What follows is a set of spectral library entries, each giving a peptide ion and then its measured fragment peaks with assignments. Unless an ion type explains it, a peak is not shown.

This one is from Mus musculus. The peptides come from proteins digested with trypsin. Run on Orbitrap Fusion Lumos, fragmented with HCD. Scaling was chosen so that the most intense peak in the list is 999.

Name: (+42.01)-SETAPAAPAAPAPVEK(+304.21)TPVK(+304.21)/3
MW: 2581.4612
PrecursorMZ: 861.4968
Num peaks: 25
141.102 100 AP-CO internal
169.097 421 AP internal
240.134 515 APA internal
241.082 158 b2-H2O
305.214 70 tag ion
311.172 130 APAA internal
337.187 106 PAAP internal
342.130 999 b3-H2O
360.140 180 b3
408.225 172 PAAPA internal
413.167 527 b4-H2O
431.177 114 b4
451.320 173 y1
479.263 135 PAAPAA internal
590.900 76 y5²⁺
647.443 370 y3
655.422 87 y6²⁺
748.491 88 y4
753.482 503 y8²⁺
789.001 85 y9²⁺
837.527 637 y10²⁺
873.045 93 y11²⁺
957.089 382 y13²⁺
1505.949 63 y8
1674.044 95 y10
Match confidence: 0.99